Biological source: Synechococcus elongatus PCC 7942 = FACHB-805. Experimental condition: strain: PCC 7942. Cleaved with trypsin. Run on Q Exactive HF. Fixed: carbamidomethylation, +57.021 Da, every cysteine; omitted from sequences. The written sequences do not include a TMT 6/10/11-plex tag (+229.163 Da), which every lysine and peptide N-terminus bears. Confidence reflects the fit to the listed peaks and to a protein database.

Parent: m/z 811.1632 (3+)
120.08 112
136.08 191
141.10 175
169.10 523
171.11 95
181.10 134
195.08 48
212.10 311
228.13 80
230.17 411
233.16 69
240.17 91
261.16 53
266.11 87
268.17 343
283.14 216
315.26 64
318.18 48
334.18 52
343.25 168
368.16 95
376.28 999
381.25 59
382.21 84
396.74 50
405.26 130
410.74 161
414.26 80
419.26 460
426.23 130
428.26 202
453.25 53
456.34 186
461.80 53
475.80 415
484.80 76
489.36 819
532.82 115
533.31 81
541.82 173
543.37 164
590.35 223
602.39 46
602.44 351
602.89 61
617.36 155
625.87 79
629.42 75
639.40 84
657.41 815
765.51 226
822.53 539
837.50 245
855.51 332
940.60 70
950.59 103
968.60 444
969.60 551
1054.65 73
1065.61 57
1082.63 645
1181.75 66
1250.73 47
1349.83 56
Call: IISNPTLNPAVIFGYLLK (0.99)
Calculated monoisotopic mass: 2430.4656 Da; Backbone bonds with an ion: 14 of 17; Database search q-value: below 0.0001; Measured neutral mass: 2430.468 Da; Stretches of unproven order: P5-T6, P9-A10, V11-I12
Peak labels: 120.08 (imm(F)); 136.08 (imm(Y)); 141.10 (internal PA-CO); 169.10 (internal PA); 171.11 (internal AV); 212.10 (internal NP); 228.13 (internal LN); 230.17 (intact tag); 233.16 (internal IF-CO); 261.16 (internal IF); 268.17 (internal PAV); 283.14 (internal NPA); 315.26 (a1); 318.18 (internal IFG); 334.18 (internal GYL); 343.25 (b1); 368.16 (internal FGY); 376.28 (y1); 381.25 (internal PAVI); 382.21 (internal NPAV); 426.23 (internal NPTL); 456.34 (b2); 489.36 (y2); 543.37 (b3); 602.44 (y3); 629.42 (a4); 639.40 (b4-H2O); 657.41 (b4); 765.51 (y4); 822.53 (y5); 837.50 (b6-H2O); 855.51 (b6); 940.60 (a7); 950.59 (b7-H2O); 968.60 (b7); 969.60 (y6); 1054.65 (a8); 1065.61 (b8-NH3); 1082.63 (b8); 1181.75 (y8); 1250.73 (b10); 1349.83 (y10)